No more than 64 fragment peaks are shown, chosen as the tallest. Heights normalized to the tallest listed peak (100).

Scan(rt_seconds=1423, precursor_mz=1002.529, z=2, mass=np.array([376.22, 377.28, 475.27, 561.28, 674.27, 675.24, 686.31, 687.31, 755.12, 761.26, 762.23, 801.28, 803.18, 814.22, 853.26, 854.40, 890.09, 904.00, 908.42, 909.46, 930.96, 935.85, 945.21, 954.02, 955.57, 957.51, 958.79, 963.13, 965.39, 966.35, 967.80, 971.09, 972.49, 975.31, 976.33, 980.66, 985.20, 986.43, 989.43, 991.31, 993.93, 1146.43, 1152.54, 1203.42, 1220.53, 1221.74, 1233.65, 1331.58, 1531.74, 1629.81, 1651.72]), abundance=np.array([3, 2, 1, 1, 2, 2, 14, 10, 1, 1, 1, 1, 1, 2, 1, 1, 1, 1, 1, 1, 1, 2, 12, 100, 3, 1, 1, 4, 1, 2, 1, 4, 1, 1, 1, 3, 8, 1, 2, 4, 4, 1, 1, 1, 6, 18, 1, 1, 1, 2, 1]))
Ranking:
1. [+229.1629]-TETISFGSVS[+79.9663]PGGVK[+229.1629] - strong
Mods: a TMT 6/10/11-plex tag on the N-terminus, phosphorylation on S10 and a TMT 6/10/11-plex tag on K15; Monoisotopic mass: 2003.0382 Da; Explained intensity: 52%; Source protein: Band 4.1-like protein 3 (EPB41L3, Q9Y2J2); Organism: Homo sapiens; Order not shown by the fragments: T1-I4, S5-S10, P11-V14
Marked peaks: 376.22 y1, 674.27 b4, 686.31 y5, 854.40 y7-H3PO4, 954.02 prec-H3PO4 2+, 1220.53 b10-H3PO4

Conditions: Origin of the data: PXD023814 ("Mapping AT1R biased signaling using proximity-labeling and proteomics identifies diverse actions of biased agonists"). The sample was obtained from Homo sapiens. Conditions of this sample: material: cells (streptavidin-enriched proximity-labeled proteins); genotype: doxycycline-inducible AT1R-APEX overexpression; extract: biotin-streptavidin enrichment; method: TMT multiplexed labeling, Orbitrap. The digestion used trypsin. Note that fragmentation was by CID. Fragment m/z values are accurate only to about 0.5.